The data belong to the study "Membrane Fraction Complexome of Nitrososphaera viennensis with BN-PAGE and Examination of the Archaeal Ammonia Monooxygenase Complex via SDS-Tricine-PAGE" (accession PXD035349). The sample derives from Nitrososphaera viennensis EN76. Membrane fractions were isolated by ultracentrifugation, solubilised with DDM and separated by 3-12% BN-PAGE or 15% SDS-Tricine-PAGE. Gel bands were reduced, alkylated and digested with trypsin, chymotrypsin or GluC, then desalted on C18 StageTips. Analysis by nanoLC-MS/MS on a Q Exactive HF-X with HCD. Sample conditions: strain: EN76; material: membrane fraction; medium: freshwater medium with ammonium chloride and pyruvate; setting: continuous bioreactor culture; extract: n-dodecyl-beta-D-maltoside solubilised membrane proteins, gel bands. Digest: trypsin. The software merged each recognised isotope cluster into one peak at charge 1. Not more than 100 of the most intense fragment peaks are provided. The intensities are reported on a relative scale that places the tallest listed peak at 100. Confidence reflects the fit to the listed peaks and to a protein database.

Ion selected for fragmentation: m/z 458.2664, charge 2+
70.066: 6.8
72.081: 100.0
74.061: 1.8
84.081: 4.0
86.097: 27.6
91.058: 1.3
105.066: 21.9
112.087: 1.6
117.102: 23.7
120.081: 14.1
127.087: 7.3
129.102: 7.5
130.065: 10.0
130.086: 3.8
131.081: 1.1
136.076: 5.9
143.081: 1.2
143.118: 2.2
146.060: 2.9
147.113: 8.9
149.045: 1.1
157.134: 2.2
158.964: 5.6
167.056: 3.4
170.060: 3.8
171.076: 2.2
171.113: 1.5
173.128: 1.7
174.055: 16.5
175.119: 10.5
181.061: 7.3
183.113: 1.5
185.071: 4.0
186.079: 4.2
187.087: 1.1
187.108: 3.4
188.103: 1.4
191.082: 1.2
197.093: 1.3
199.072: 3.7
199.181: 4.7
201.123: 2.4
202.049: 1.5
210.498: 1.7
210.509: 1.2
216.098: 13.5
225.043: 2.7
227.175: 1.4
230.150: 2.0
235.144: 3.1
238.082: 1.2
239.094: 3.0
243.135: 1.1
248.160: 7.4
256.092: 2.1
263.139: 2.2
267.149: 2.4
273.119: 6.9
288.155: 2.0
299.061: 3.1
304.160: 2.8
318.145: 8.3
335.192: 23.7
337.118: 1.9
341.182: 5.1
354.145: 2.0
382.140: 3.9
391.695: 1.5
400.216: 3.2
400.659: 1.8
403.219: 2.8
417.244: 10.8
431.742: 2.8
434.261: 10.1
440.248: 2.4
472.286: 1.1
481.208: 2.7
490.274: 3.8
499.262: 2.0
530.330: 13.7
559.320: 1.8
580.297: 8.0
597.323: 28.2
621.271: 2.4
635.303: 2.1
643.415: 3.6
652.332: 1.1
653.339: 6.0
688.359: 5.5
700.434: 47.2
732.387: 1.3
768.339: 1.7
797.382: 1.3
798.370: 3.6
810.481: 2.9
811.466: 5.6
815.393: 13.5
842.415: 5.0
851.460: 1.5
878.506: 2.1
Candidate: SQGLIIER
Confidence: 0.99
Elemental formula: C39H70N12O13; Mass error: -0.3 ppm; Cleavages seen: 6 of 7; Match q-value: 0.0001; Protein's organism: Nitrososphaera viennensis; Measured neutral mass: 914.518 Da
Peak identities:
- L/I immonium, 86.10
- R-NH3 immonium, 112.09
- y1+, 175.12
- a2+, 188.10
- b2-NH3+, 199.07
- b2+, 216.10
- b3-NH3+, 256.09
- b3+, 273.12
- y2+, 304.16
- y3-NH3+, 400.22
- y3+, 417.24
- y4+, 530.33
- y5+, 643.42
- y6+, 700.43
- y7-H2O+, 810.48
- y7-NH3+, 811.47